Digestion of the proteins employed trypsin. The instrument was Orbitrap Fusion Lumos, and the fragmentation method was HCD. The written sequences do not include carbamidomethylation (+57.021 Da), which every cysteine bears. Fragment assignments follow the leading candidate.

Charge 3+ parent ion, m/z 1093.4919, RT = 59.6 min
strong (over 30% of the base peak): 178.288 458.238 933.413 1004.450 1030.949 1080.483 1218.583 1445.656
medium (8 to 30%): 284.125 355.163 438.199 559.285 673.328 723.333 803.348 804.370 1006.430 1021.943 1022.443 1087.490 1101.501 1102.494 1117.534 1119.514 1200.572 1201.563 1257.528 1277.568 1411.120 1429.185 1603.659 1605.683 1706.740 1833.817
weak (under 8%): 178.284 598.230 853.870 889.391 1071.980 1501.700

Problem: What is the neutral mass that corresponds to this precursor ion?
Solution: Multiplying (m/z − 1.00728) by 3 gives a neutral mass of 3277.454 Da.

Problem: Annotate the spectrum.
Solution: y4 (458.24) | y5 (559.29) | y6 (673.33) | y7 (804.37) | y8 (933.41) | y9 (1004.45) | y10 (1117.53) | y11 (1277.57) | y13 (1445.66) | y13²⁺ (723.33) | y14 (1605.68) | y14²⁺ (803.35) | y15 (1706.74) | y15²⁺ (853.87) | y16²⁺ (889.39) | y19²⁺ (1030.95) | y20²⁺ (1080.48) | b10 (1006.43) | b11 (1119.51) | b12 (1218.58) | b15 (1501.70) | b18 (1833.82) | y19-H2O²⁺ (1021.94) | y19-NH3²⁺ (1022.44) | b11-H2O (1101.50) | b11-NH3 (1102.49) | b12-H2O (1200.57) | b12-NH3 (1201.56) | precursor-H2O³⁺ (1087.49) | PDA internal (284.13) | PDAA internal (355.16)

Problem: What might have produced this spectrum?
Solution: QSTGGTMNTQIVPDAATCPACLAEMNTPGER [confident, 99%]

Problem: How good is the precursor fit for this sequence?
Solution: Theoretical m/z = 1093.4897, thus error = +2.0 ppm.